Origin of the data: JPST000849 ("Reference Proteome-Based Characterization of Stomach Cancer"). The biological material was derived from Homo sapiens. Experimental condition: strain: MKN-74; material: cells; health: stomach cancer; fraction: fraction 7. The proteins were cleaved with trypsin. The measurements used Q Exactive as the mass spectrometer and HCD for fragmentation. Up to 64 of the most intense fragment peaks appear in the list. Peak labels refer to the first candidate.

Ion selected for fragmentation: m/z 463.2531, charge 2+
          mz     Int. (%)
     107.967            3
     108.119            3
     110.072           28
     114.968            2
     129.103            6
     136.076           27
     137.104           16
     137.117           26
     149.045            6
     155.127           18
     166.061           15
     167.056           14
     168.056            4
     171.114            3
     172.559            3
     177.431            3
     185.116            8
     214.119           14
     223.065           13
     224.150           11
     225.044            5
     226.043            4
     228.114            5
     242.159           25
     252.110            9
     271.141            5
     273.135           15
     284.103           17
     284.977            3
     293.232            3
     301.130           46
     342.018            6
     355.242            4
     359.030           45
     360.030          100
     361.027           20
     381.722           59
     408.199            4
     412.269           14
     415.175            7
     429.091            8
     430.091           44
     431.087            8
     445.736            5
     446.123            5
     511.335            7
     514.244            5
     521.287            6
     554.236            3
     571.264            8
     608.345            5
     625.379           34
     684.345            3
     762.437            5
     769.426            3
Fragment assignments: 155.127 y1 +K[Label:13C(6)15N(2)]; 242.159 y2 +S; 355.242 y3 +L; 412.269 y4 +G; 511.335 y5 +V; 625.379 y6 +N; 762.437 y7 +H; 381.722 y7 2+; 301.130 b2 +YH; 415.175 b3 +N; 514.244 b4 +V; 571.264 b5 +G; 684.345 b6 +L; 137.117 y1-H2O; 224.150 y2-H2O; 608.345 y6-NH3; 554.236 b5-NH3; 273.135 a2; 171.114 int(GL); 214.119 int(NV); 252.110 int(HN); 271.141 int(NVG); 408.199 int(HNVG); 110.072 imm. H; 136.076 imm. Y
Sequence: YHNVGLSK[Label:13C(6)15N(2)] (confidence 0.99)
Chemical formula: C35[13C]6H64N10[15N]2O12
Monoisotopic mass: 924.4909 Da
Intensity explained: 50%
Bond coverage: 7 of 7
Protein's organism: Homo sapiens